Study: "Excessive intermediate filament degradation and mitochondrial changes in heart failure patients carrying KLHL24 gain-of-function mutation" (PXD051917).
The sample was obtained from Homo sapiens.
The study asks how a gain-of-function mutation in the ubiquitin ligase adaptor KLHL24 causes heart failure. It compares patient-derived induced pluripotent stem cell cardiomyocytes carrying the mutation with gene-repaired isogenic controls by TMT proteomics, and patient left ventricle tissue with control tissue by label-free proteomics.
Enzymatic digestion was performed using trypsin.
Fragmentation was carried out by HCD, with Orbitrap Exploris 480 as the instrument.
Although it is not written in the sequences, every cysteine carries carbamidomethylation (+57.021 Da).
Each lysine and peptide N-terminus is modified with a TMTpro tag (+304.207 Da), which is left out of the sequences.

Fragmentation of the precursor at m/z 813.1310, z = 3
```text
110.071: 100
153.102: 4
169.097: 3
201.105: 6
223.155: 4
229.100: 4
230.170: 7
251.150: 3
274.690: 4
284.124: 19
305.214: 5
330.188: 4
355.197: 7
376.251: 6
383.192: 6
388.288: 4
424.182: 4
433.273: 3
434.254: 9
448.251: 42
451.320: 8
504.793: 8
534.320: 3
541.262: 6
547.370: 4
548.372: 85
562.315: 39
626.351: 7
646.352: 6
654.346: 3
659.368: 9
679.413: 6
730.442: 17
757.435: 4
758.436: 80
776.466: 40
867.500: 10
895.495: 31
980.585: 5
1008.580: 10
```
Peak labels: y1 +K (451.320); y2 +P (548.372); y2^2 (274.690); y3 +M (679.413); y4 +P (776.466); b1 +A (376.251); b2 +G (433.273); b3 +E (562.315); b4 +P (659.368); b5 +V (758.436); b6 +H (895.495); b6^2 (448.251); b7 +I (1008.580); b7^2 (504.793); b10^2 +PAD (646.352); a3 (534.320); a5 (730.442); a6 (867.500); a7 (980.585); PA internal (169.097); PM-CO internal (201.105); HI-CO internal (223.155); PM internal (229.100); HI internal (251.150); GEP internal (284.124); GEPV internal (383.192); PADVTG internal (541.262); imm H (110.071); whole tag (305.214)
Rank 1: AGEPVHIPADVTGLPMPK
Match probability: 0.99
Mods: only the fixed ones
Monoisotopic mass: 2436.3696 Da
Mass error: +0.6 ppm
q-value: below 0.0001
Protein match: Titin (TTN, Q8WZ42)
Organism: Homo sapiens